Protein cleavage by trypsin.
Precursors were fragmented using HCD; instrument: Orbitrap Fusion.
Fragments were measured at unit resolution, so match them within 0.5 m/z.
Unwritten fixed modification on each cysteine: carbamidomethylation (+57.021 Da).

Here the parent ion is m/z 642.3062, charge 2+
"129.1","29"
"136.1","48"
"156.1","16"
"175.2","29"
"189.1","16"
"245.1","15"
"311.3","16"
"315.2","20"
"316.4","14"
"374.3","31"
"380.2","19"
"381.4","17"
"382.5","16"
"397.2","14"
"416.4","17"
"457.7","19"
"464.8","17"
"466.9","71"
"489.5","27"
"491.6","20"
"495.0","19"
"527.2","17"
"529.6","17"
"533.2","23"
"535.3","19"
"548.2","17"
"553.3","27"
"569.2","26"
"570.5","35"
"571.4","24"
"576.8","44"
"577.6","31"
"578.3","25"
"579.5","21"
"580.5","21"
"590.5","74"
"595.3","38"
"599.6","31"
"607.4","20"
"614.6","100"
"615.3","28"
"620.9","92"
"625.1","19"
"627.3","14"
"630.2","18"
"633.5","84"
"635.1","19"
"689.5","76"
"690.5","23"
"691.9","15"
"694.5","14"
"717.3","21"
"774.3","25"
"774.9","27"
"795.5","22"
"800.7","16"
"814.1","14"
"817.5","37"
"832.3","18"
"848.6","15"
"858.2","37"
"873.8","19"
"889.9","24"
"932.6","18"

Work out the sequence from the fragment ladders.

At charge 2+, a precursor m/z of 642.3062 gives a neutral mass of 1282.598 Da.

y ladder from the C-terminus, baseline water + proton = 19.018:
y1 175.2: +156.2 = R
y3 374.3: +199.1 = possibly A + K/Q
y4 489.5: +115.2 = D
y5 590.5: +101.0 = T
y6 689.5: +99.0 = V
y7 817.5: +128.0 = K/Q
y8 932.6: +115.1 = D
What is left from the last y ion to MH+: 351.0 = a stretch of undetermined residues

Series: b; read from: N-terminus; start: a proton (1.007):
b2 189.1: +188.1 = possibly G + M, or S + T
b(n) 595.3: +406.2 = a stretch of undetermined residues
b(n) 694.5: +99.2 = V
b(n) 795.5: +101.0 = T

Joining the ladders at b 189.1 and y 932.6: 162.9 = Y

So far the sequence reads [gap 188.1]YD(K/Q)VTD[gap 199.1]R, with masses in place of the unread parts.

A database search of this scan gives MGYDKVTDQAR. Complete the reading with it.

MG weighs 188.062, for the gap of 188.1.
QA weighs 199.096, for the gap of 199.1.
Peptide mass: 1282.598 Da (calculated).

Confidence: 0.99
Marked peaks: immonium Y 136.1 | y1 175.2 | b2 189.1 | y3 374.3 | y8 2+ 466.9 | y4 489.5 | y10 2+ 576.8 | b5-NH3 578.3 | y5 590.5 | b5 595.3 | parent-H2O 2+ 633.5 | y6 689.5 | y6 M+1 690.5 | b6 694.5 | b7 795.5 | y7 817.5 | y8 932.6